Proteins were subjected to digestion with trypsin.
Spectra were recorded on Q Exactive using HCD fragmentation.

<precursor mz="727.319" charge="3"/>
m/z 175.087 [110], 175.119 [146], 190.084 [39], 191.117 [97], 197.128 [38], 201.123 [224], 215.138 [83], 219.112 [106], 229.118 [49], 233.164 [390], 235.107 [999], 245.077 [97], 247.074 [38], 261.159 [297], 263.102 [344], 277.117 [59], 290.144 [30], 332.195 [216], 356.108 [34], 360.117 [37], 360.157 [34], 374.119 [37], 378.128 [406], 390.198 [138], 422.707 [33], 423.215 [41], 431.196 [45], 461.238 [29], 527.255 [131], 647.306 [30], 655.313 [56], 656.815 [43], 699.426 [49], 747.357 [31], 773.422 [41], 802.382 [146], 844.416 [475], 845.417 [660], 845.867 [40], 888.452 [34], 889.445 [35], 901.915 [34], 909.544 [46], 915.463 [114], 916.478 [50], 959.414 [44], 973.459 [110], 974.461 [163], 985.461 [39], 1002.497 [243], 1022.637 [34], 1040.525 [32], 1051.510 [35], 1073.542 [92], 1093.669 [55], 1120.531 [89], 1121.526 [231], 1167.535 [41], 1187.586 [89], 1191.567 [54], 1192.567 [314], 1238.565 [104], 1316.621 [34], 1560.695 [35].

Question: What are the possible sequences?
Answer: DFDIEDEENASLFQHNEK (99%)

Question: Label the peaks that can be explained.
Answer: {"390.198": "y3", "527.255": "y4", "655.313": "y5", "802.382": "y6", "915.463": "y7", "1002.497": "y8", "1073.542": "y9", "1187.586": "y10", "1316.621": "y11", "1560.695": "y13", "901.915": "y15++", "959.414": "y16++", "263.102": "b2", "378.128": "b3", "985.461": "y8-NH3", "360.117": "b3-H2O", "235.107": "a2", "356.108": "EDE-H2O internal", "374.119": "EDE internal"}
Probable co-eluting peptide: FLAFEPQSEIDR [z=2] - y1 175.119, b2 261.159, y2 290.144, b3 332.195, y6 747.357, y7 844.416, y8 973.459, y9 1120.531, y10 1191.567